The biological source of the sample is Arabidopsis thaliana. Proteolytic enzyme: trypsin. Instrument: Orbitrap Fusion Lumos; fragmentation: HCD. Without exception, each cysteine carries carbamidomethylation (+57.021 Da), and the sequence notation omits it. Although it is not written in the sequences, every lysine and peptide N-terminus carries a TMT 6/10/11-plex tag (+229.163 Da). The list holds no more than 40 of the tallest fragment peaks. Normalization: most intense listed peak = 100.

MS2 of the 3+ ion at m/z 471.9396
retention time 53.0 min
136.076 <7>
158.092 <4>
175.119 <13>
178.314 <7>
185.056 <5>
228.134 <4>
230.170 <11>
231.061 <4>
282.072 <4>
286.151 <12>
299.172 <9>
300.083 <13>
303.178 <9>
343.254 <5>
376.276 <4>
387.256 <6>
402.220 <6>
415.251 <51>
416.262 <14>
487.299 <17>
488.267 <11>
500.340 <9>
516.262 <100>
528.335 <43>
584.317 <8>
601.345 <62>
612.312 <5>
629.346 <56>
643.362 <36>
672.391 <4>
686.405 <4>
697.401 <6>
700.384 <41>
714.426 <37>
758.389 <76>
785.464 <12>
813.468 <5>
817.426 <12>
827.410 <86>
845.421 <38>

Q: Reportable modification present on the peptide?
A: Negative.

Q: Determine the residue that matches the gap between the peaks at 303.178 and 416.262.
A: It works out to 113.084, which fits leucine or isoleucine (L/I) (residue mass 113.084).

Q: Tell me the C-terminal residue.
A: That is arginine (R).

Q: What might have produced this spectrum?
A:
  DGNIALNAIQR (prob. 0.99)

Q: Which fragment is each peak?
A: 158.092 y1-NH3 | 175.119 y1 | 228.134 NI internal | 230.170 cleaved tag | 286.151 y2-NH3 | 299.172 NIA internal | 303.178 y2 | 402.220 b2 | 416.262 y3 | 487.299 y4 | 488.267 a3 | 516.262 b3 | 584.317 y5-NH3 | 601.345 y5 | 629.346 b4 | 672.391 a5 | 697.401 y6-NH3 | 700.384 b5 | 714.426 y6 | 785.464 y7 | 813.468 b6

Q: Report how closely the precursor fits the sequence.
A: The calculated m/z is 471.9386, so the error is +2.2 ppm.